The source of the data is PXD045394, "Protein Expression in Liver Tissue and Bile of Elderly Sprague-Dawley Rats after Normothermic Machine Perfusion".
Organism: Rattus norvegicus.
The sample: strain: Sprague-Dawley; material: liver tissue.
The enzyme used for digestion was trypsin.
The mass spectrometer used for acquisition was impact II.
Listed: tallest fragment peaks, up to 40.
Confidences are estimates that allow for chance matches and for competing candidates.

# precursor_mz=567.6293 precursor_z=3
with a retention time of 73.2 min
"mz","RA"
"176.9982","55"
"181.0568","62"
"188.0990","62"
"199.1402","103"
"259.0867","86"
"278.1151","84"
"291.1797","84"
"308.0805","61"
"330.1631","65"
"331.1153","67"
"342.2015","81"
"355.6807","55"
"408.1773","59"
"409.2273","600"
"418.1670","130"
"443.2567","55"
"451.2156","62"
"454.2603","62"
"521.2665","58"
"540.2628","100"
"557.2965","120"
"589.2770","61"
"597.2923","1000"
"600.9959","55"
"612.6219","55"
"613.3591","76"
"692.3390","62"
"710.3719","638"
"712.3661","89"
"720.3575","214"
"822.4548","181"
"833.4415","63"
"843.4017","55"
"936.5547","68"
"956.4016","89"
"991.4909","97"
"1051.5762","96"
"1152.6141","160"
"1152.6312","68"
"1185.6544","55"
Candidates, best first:
1. SAYGGITDIIIGMPHR (highly likely, 90%)
Modified residues: none
Calculated mass: 1699.8716 Da
Share of listed intensity explained: 57%
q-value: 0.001
Precursor neutral mass: 1699.866 Da
Cleavage: one end was not made by the enzyme
Stretches of unproven order: S1-I6, P14-R16
What each peak is:
- y3, 409.2273
- y4, 540.2628
- y5, 597.2923
- y6, 710.3719
- y8, 936.5547
- y9, 1051.5762
- y10, 1152.6141
- b10, 991.4909
- b5-H2O, 418.1670
- int. ITD, 330.1631
- int. DII, 342.2015